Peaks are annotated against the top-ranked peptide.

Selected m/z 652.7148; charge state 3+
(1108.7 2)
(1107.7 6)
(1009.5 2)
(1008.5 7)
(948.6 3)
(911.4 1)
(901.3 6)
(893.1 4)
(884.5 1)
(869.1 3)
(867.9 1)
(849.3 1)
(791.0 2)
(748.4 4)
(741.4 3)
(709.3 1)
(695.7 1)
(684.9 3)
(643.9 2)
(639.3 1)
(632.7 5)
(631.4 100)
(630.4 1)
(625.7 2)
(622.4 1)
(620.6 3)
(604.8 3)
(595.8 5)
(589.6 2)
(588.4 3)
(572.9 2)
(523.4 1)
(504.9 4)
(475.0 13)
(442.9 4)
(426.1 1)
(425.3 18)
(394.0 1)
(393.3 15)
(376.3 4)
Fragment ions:
y1	376.3
b3²⁺	425.3
b4²⁺	475.0
y6²⁺	504.9
y3	588.4
b6-H2O²⁺	595.8
b6²⁺	604.8
b7²⁺	684.9
b8²⁺	741.4
y4	748.4
b4	948.6
y6	1008.5
y6 iso1	1009.5
y7	1107.7
y7 iso1	1108.7
Candidate: [TMT6plex]-K[TMT6plex]M[Oxidation]DVPYC[Carbamidomethyl]IVK[TMT6plex]
Reliability: 99%
Modified residues: a TMT 6/10/11-plex tag on the N-terminus, a TMT 6/10/11-plex tag on K1, oxidation on M2, carbamidomethylation on C7 and a TMT 6/10/11-plex tag on K10; Theoretical neutral mass: 1955.1193 Da; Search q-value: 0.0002; Order not shown by the fragments: K1-D3, P5-Y6

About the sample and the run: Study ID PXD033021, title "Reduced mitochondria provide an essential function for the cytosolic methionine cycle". Source species: Paratrimastix pyriformis. Sample conditions: material: cells; tmt channels: differential centrifugation subcellular fractions (LOPIT). Digested with trypsin. The fragmentation method was CID, and the measurements were made on Orbitrap Fusion. Fragments were measured at unit resolution, so match them within 0.5 m/z.